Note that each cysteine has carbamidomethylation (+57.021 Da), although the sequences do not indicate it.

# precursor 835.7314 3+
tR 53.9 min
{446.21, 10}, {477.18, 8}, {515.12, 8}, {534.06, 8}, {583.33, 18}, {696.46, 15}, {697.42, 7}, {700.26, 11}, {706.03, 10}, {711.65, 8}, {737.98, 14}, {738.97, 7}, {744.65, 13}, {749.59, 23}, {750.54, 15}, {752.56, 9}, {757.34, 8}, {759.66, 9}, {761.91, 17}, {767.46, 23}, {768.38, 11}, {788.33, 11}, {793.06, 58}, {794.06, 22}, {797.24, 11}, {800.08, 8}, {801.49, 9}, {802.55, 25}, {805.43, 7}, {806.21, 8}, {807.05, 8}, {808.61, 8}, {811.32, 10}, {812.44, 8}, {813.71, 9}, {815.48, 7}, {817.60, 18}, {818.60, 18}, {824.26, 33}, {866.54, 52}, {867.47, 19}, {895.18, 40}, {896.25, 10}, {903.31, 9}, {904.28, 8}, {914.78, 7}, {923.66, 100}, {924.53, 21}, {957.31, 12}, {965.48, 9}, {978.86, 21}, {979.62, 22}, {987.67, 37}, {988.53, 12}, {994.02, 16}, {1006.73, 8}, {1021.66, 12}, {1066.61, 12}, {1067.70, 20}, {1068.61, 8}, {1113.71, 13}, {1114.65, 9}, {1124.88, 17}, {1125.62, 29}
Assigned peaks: {"y4": 446.21, "y5": 583.33, "y6": 696.46, "y7": 767.46, "y8": 866.54, "y9": 965.48, "y10": 1066.61, "y10^2+": 534.06, "y13^2+": 706.03, "y14^2+": 749.59, "y15^2+": 793.06, "y17^2+": 895.18, "y18^2+": 923.66, "y19^2+": 987.67, "y20^2+": 1067.70, "b4-NH3": 515.12, "b6-NH3": 700.26, "b8-H2O": 903.31, "y6 13C": 697.42, "y7 13C": 768.38, "y8 13C": 867.47}
Best hit: QQN(+0.98)CQGGFSSTQDTVVALHALSR
How sure: 55%
Other candidates: QQ(+0.98)NCQGGFSSTQDTVVALHALSR, 25%; Q(+0.98)QNCQGGFSSTQDTVVALHALSR, 5%
Positional isomers that this scan does not fully resolve.
Source protein: Alpha-2-macroglobulin (A2M, Q7SIH1)
Location: 1278-1300
Species: Bos taurus
Observed mass: 2504.172 Da

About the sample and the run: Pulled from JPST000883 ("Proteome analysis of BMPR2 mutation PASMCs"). Source species: Mus musculus. Sample conditions: material: pulmonary artery smooth muscle cells; genotype: BMPR2 mutant, PERK conditional knockout; treatment: hypoxia. Proteolysis: trypsin. Mass spectrometer: Orbitrap Fusion ETD. Fragment tolerance: 0.5 m/z.